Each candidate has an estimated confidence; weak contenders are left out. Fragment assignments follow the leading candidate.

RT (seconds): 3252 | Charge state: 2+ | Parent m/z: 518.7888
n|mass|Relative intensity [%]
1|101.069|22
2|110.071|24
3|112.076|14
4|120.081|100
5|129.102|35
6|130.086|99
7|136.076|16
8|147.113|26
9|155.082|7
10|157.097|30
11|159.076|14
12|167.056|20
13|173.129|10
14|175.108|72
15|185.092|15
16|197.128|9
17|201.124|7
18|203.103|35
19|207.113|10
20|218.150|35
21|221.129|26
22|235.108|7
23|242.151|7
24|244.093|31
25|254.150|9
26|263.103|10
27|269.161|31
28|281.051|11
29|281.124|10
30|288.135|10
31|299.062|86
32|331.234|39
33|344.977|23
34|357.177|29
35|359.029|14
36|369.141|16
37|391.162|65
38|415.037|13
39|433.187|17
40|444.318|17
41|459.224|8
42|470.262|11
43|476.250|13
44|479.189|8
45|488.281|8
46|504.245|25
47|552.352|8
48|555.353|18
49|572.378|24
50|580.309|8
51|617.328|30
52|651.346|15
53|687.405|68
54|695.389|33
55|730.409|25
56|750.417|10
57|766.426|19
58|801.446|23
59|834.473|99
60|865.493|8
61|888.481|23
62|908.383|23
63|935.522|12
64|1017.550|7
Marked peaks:
147.113 y1 +K
218.150 y2 +A
331.234 y3 +L
444.318 y4 +I
572.378 y5 +Q
687.405 y6 +D
834.473 y7 +F
935.522 y8 +T
203.103 b2 +TT
129.102 y1-H2O
130.086 y1-NH3
201.124 y2-NH3
555.353 y5-NH3
185.092 b2-H2O
175.108 a2
235.108 internal FD-CO
242.151 internal QI
244.093 internal DQ
263.103 internal FD
357.177 internal DQI
391.162 internal FDQ
470.262 internal DQIL
504.245 internal FDQI
120.081 imm(F)
Possible identities:
#1 TTFDQILAK: high, 99%
PTMs: none
Elemental formula: C47H77N11O15
Calculated mass: 1035.5601 Da
Matched intensity: 55%
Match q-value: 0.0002
Organism: Homo sapiens
Observed mass: 1035.563 Da

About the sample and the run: Organism: Homo sapiens. No protease step here; the peptides were measured undigested. Recorded on Orbitrap Fusion.